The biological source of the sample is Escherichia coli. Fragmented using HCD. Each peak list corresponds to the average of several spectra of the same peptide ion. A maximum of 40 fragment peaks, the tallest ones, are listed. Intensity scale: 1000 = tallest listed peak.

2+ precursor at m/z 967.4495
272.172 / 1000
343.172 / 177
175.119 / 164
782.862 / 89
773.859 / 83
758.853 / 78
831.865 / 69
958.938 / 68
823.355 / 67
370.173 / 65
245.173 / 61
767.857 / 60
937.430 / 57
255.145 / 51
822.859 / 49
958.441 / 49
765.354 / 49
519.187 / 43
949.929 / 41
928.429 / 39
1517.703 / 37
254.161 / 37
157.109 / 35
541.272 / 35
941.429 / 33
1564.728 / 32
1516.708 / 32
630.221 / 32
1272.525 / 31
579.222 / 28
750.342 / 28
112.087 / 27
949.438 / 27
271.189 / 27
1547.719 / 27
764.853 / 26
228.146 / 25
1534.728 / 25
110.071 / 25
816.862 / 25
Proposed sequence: RADQIQWSAGIEPGDPR with a potassium ion in place of a proton (+37.956 Da) (unlocalised)
P(correct): 90%
Peak identities: 112.087 -> Imm-R-NH3 | 157.109 -> y1-H2O | 175.119 -> y1 | 228.146 -> b2 | 254.161 -> y2-H2O | 255.145 -> y2-NH3 | 272.172 -> y2 | 343.172 -> b3 | 822.859 -> b15-H2O++ | 823.355 -> b15-NH3++ | 831.865 -> b15++ | 958.441 -> parent-H2O++ | 958.938 -> parent-NH3++